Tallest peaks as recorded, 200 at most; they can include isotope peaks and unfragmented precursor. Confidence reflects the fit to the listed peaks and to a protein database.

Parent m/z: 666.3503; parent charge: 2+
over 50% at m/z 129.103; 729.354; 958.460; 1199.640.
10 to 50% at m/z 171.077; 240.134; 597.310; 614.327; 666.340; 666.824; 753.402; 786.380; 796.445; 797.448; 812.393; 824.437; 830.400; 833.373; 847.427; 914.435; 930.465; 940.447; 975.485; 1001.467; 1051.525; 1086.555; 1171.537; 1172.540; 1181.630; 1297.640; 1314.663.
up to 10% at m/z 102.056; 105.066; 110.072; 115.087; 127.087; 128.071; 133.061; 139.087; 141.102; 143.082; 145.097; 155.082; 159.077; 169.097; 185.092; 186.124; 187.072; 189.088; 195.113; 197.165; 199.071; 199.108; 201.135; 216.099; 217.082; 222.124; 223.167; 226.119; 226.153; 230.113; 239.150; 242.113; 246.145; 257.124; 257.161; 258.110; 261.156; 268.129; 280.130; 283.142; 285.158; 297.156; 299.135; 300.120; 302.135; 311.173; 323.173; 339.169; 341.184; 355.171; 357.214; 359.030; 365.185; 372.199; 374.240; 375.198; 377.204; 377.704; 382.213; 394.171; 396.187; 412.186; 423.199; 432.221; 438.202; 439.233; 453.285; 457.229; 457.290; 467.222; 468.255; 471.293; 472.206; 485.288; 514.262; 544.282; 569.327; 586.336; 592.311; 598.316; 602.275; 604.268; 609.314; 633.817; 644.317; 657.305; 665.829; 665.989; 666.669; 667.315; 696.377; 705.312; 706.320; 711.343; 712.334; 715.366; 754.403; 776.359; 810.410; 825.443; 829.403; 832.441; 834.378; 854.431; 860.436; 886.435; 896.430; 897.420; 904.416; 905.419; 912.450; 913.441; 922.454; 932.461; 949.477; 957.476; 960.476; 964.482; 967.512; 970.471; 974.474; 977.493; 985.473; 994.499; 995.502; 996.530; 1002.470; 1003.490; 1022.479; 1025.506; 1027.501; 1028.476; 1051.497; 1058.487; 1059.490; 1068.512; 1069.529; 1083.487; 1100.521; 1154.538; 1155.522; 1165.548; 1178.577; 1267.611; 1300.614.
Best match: SQRIEDTQKLN
Probability correct: 0.99
PTMs: none
Chemical formula: C54H94N18O21
Theoretical neutral mass: 1330.6841 Da
Precursor error: +1.5 ppm
Share of listed intensity explained: 38%
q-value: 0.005
Source protein: Dentin sialophosphoprotein (DSPP, Q9NZW4)
Location: 338-348
Observed mass: 1330.686 Da
Fragment annotation: 102.056 imm. E | 133.061 y1 | 189.088 internal-DT-CO | 199.071 b2-NH3 | 216.099 b2 | 217.082 internal-DT | 230.113 internal-TQ | 246.145 y2 | 257.161 internal-QK | 355.171 b3-NH3 | 357.214 y3-NH3 | 372.199 b3 | 374.240 y3 | 457.290 a4 | 468.255 b4-NH3 | 471.293 internal-TQKL | 485.288 b4 | 514.262 internal-RIED | 586.336 a5 | 614.327 b5 | 711.343 b6-H2O | 712.334 b6-NH3 | 729.354 b6 | 812.393 b7-H2O | 829.403 y7-H2O | 830.400 b7 | 930.465 a8 | 940.447 b8-H2O | 958.460 b8 | 1069.529 b9-NH3 | 1086.555 b9 | 1181.630 b10-H2O | 1199.640 b10

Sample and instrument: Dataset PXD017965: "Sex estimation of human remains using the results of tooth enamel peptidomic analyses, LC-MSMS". Material from Homo sapiens was analysed. The sample: material: tooth enamel (archaeological remains). No enzymatic digestion preceded the measurement of these peptides. The peptides were measured on Q Exactive.